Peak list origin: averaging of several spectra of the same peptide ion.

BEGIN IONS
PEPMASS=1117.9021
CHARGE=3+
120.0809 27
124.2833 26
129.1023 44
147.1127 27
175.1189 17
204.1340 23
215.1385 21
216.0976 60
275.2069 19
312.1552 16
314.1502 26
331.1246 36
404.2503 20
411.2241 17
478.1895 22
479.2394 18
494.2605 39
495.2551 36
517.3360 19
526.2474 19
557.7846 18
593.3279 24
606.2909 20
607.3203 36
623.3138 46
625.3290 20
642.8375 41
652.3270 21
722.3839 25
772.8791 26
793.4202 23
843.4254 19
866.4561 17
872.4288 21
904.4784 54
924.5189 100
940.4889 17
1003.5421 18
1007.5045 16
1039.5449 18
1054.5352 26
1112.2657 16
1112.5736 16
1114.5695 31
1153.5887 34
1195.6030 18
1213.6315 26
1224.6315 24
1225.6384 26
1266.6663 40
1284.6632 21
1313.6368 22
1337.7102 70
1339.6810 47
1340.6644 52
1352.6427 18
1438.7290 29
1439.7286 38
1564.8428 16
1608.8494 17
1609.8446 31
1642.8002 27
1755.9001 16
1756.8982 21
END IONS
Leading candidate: ELGTKDDLLEVAMELEN[+0.9840]IALNDPYFIEKK, 98%
PTMs: deamidation on N17
Monoisotopic mass: 3350.6843 Da
Matched intensity: 42%
Cleavages seen: 14 of 28
Protein: Citrate synthase (gltA, P0ABH7)
Position in protein: 329-357
Species: Escherichia coli
Peaks accounted for: y1 at 147.11, y2 at 275.21, y3 at 404.25, y4 at 517.34, y7 at 924.52, y8 at 1039.54, y9 at 1153.59, y10 at 1266.67, y11 at 1337.71, y15++ at 904.48, b8 at 872.43, b10 at 1114.57, b10++ at 557.78, b11 at 1213.63, b11++ at 607.32, b12 at 1284.66, b12++ at 642.84, b14++ at 772.88, y1-H2O at 129.10, y10-NH3++ at 625.33, b6-NH3++ at 314.15, a2 at 215.14, F immonium at 120.08

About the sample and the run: The material is from Escherichia coli. Fragmented using HCD.